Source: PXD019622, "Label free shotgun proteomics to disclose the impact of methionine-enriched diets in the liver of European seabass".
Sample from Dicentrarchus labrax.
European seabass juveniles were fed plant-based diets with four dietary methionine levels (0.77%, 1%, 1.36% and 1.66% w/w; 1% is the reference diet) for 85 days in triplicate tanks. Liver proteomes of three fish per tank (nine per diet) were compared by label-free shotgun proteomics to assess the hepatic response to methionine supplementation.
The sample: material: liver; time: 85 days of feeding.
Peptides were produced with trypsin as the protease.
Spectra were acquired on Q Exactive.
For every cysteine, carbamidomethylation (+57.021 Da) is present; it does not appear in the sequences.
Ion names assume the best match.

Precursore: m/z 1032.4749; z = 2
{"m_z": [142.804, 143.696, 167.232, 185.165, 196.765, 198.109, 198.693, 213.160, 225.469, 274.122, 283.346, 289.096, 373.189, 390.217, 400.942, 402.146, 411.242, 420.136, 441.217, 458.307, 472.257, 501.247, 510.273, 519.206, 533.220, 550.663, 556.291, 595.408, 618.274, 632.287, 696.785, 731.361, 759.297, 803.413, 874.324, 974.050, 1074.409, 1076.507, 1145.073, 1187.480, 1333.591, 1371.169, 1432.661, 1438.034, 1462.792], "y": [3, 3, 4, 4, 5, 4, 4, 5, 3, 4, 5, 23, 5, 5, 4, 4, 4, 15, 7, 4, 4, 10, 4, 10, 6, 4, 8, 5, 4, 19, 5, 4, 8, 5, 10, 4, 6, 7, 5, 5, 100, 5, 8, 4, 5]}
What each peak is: 185.165 (a2) | 213.160 (b2) | 274.122 (internal LC) | 289.096 (internal CQ) | 373.189 (b3) | 402.146 (internal PCGS) | 420.136 (internal CQM) | 501.247 (b4) | 519.206 (internal CQMV) | 533.220 (internal LCQM) | 632.287 (b5) | 731.361 (b6) | 803.413 (y7) | 1076.507 (y10) | 1333.591 (y12) | 1432.661 (y13)
Top hit: VLCQMVPCGSEEVDEAIK [0.90]
Elemental formula: C85H142N22O31S3; Share of listed intensity explained: 62%; Bonds covered: 7 of 17; From protein: Aldehyde dehydrogenase 9 family, member A1a, tandem duplicate 2 (LOC127350611, A0A8P4JYZ5); Residues: 91-108; Taxon: Dicentrarchus labrax; Observed mass: 2062.935 Da